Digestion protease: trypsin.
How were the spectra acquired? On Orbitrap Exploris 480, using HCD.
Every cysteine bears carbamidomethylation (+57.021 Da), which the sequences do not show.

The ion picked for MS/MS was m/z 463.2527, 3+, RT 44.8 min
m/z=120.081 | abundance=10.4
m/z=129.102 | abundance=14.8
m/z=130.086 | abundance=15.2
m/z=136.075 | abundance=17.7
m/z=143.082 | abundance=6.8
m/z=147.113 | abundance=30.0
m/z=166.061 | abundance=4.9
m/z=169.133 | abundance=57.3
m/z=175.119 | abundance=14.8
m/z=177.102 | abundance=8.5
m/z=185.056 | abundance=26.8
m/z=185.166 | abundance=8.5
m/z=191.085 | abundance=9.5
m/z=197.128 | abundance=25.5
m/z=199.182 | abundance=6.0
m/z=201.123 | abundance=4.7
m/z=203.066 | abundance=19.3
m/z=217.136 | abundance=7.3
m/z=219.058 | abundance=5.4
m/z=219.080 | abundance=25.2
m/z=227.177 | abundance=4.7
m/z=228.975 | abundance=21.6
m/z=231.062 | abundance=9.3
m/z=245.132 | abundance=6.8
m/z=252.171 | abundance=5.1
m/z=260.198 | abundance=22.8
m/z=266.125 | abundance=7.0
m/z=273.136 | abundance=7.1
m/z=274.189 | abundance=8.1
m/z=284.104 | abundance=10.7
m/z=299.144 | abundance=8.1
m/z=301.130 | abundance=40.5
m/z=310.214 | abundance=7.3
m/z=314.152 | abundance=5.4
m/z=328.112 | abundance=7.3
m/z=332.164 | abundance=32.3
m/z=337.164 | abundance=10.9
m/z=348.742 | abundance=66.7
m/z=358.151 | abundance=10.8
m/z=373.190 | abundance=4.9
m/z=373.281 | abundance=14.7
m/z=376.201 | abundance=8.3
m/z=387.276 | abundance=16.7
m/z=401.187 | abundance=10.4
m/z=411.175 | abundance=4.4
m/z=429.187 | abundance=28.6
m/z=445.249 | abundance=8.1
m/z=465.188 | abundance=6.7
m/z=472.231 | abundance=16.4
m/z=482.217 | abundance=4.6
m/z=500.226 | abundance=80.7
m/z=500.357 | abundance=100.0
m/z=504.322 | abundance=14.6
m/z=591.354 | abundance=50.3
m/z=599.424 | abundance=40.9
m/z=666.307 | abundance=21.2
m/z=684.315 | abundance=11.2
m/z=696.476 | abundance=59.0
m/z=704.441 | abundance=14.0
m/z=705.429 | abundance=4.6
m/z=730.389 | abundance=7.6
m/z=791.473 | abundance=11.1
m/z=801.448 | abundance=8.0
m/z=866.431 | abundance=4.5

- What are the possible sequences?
  YHGAAPSLSMLIK
Match confidence: near certain

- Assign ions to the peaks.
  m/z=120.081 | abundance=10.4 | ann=?
m/z=129.102 | abundance=14.8 | ann=y1-H2O
m/z=130.086 | abundance=15.2 | ann=y1-NH3
m/z=136.075 | abundance=17.7 | ann=imm Y
m/z=143.082 | abundance=6.8 | ann=?
m/z=147.113 | abundance=30.0 | ann=y1
m/z=166.061 | abundance=4.9 | ann=?
m/z=169.133 | abundance=57.3 | ann=?
m/z=175.119 | abundance=14.8 | ann=?
m/z=177.102 | abundance=8.5 | ann=?
m/z=185.056 | abundance=26.8 | ann=?
m/z=185.166 | abundance=8.5 | ann=?
m/z=191.085 | abundance=9.5 | ann=?
m/z=197.128 | abundance=25.5 | ann=?
m/z=199.182 | abundance=6.0 | ann=?
m/z=201.123 | abundance=4.7 | ann=?
m/z=203.066 | abundance=19.3 | ann=?
m/z=217.136 | abundance=7.3 | ann=?
m/z=219.058 | abundance=5.4 | ann=?
m/z=219.080 | abundance=25.2 | ann=?
m/z=227.177 | abundance=4.7 | ann=?
m/z=228.975 | abundance=21.6 | ann=?
m/z=231.062 | abundance=9.3 | ann=?
m/z=245.132 | abundance=6.8 | ann=?
m/z=252.171 | abundance=5.1 | ann=?
m/z=260.198 | abundance=22.8 | ann=y2
m/z=266.125 | abundance=7.0 | ann=internal HGA
m/z=273.136 | abundance=7.1 | ann=a2
m/z=274.189 | abundance=8.1 | ann=?
m/z=284.104 | abundance=10.7 | ann=?
m/z=299.144 | abundance=8.1 | ann=b6^2
m/z=301.130 | abundance=40.5 | ann=b2
m/z=310.214 | abundance=7.3 | ann=?
m/z=314.152 | abundance=5.4 | ann=internal LSM-H2O
m/z=328.112 | abundance=7.3 | ann=?
m/z=332.164 | abundance=32.3 | ann=internal LSM
m/z=337.164 | abundance=10.9 | ann=internal HGAA
m/z=348.742 | abundance=66.7 | ann=?
m/z=358.151 | abundance=10.8 | ann=b3
m/z=373.190 | abundance=4.9 | ann=?
m/z=373.281 | abundance=14.7 | ann=y3
m/z=376.201 | abundance=8.3 | ann=?
m/z=387.276 | abundance=16.7 | ann=?
m/z=401.187 | abundance=10.4 | ann=?
m/z=411.175 | abundance=4.4 | ann=b4-H2O
m/z=429.187 | abundance=28.6 | ann=b4
m/z=445.249 | abundance=8.1 | ann=internal LSML
m/z=465.188 | abundance=6.7 | ann=?
m/z=472.231 | abundance=16.4 | ann=a5
m/z=482.217 | abundance=4.6 | ann=b5-H2O
m/z=500.226 | abundance=80.7 | ann=b5
m/z=500.357 | abundance=100.0 | ann=?
m/z=504.322 | abundance=14.6 | ann=y4
m/z=591.354 | abundance=50.3 | ann=y5
m/z=599.424 | abundance=40.9 | ann=?
m/z=666.307 | abundance=21.2 | ann=b7-H2O
m/z=684.315 | abundance=11.2 | ann=b7
m/z=696.476 | abundance=59.0 | ann=?
m/z=704.441 | abundance=14.0 | ann=y6
m/z=705.429 | abundance=4.6 | ann=?
m/z=730.389 | abundance=7.6 | ann=?
m/z=791.473 | abundance=11.1 | ann=y7
m/z=801.448 | abundance=8.0 | ann=?
m/z=866.431 | abundance=4.5 | ann=?
Probably mixed in: DDPVLIVR, 2+, precursor 463.77. Ions: y1 175.119, b2 231.062, y2 274.189, b3 328.112, y4 500.357, y5 599.424, y6 696.476